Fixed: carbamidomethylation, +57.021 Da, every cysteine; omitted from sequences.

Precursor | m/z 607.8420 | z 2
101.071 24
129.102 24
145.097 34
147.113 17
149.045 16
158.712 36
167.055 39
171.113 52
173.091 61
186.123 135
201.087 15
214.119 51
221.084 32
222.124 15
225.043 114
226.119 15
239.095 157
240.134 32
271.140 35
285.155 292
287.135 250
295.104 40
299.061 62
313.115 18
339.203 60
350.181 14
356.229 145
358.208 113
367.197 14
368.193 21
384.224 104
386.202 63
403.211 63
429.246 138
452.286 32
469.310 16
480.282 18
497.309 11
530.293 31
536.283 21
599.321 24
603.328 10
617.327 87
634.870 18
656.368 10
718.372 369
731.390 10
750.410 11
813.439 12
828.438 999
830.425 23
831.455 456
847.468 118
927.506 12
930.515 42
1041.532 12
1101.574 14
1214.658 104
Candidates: {"LGNVLTSTPNAK": "very high, 99%"}
Modifications: none; Monoisotopic mass: 1213.6667 Da; Precursor mass error: +2.3 ppm; Explained intensity: 39%; Cleavages seen: 8 of 11; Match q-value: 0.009; Source protein: Acyl-CoA-binding domain-containing protein 5 (ACBD5, Q5T8D3); Position in protein: 174-185; Organism: Homo sapiens; Measured neutral mass: 1213.669 Da; Specificity: one end was not made by the enzyme; Order taken from the database: L1-G2, P9-A11
Identified fragments: {"y1": 147.11, "y4": 429.25, "y5": 530.29, "y6": 617.33, "y7": 718.37, "y8": 831.46, "b2": 171.11, "b3": 285.16, "b4": 384.22, "b5": 497.31, "y1-18": 129.10, "y8-18": 813.44, "b4-17": 367.20, "b5-17": 480.28, "a4": 356.23, "a5": 469.31, "p-17^2+": 599.32, "int(GNV)": 271.14}

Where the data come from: Sample species: Homo sapiens. Conditions of this sample: strain: HCT116; material: cells; treatment: DSP crosslinking; extract: immunoprecipitation, on-bead tryptic digest. The sample was digested using trypsin. Measured on Q Exactive Plus. Charge deconvolution was applied to those fragments whose charge was readable.